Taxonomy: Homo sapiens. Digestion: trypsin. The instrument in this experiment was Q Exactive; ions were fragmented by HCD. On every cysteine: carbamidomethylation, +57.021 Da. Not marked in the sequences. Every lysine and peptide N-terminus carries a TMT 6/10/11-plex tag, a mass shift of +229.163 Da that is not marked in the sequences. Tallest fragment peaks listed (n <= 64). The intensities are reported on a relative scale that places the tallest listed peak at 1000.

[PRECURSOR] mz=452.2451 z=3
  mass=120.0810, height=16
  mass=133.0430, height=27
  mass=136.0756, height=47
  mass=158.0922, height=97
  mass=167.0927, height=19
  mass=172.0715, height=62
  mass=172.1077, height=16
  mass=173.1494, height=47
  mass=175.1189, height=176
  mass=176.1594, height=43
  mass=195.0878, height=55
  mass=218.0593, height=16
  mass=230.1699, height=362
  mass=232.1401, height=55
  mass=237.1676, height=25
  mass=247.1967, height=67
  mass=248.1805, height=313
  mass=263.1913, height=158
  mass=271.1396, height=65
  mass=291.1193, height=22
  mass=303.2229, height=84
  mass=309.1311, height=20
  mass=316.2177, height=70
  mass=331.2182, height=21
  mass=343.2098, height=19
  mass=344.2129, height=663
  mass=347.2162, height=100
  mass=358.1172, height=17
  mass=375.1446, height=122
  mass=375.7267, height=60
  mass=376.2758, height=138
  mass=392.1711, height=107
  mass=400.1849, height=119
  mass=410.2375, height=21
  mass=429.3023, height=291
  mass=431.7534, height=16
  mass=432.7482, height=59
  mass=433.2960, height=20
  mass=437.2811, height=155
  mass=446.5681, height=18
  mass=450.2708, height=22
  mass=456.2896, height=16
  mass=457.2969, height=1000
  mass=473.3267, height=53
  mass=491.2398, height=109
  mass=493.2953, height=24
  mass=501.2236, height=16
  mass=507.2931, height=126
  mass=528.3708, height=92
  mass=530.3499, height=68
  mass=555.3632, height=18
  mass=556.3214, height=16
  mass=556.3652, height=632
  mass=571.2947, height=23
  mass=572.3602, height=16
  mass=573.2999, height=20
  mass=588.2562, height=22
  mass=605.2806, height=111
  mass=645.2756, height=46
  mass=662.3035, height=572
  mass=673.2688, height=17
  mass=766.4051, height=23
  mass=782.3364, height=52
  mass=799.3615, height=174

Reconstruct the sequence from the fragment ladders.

The neutral mass calculated from the precursor m/z 452.2451 and charge 3+ is 1353.713 Da.

y ions read from the C-terminal end; the starting point is water plus a proton (19.018):
y1 175.1189: +156.1011 = R
y2 232.1401: +57.0212 = G
y3 392.1711: +160.0310 = C(+57.02)
y4 491.2398: +99.0687 = V
y5 605.2806: +114.0408 = N
y6 662.3035: +57.0229 = G
y7 799.3615: +137.0580 = H
MH+ minus the last y ion: 555.36 = a gap that this step does not resolve

b ladder as read from the N-terminus, with a proton (1.007) as the base:
b1 344.2129: +343.2056 = N with the terminal +229.16
b2 457.2969: +113.0840 = L/I
b3 556.3652: +99.0683 = V

It matches NLVHGNVCGR, which is 1353.714 Da by calculation. Caveat: nothing in these steps tells L from I.

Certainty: confident
Marked peaks:
175.1189 → y1
232.1401 → y2
392.1711 → y3
491.2398 → y4
605.2806 → y5
662.3035 → y6
799.3615 → y7
400.1849 → y7^2+
344.2129 → b1
457.2969 → b2
556.3652 → b3
347.2162 → b4^2+
375.7267 → b5^2+
432.7482 → b6^2+
158.0922 → y1-NH3
375.1446 → y3-NH3
588.2562 → y5-NH3
645.2756 → y6-NH3
782.3364 → y7-NH3
316.2177 → a1
429.3023 → a2
528.3708 → a3
446.5681 → parent-NH3^3+
167.0927 → internal-HG-CO
172.0715 → internal-GN
195.0878 → internal-HG
218.0593 → internal-CG
271.1396 → internal-GNV
309.1311 → internal-HGN
133.0430 → Imm-C(cam)
230.1699 → tag ion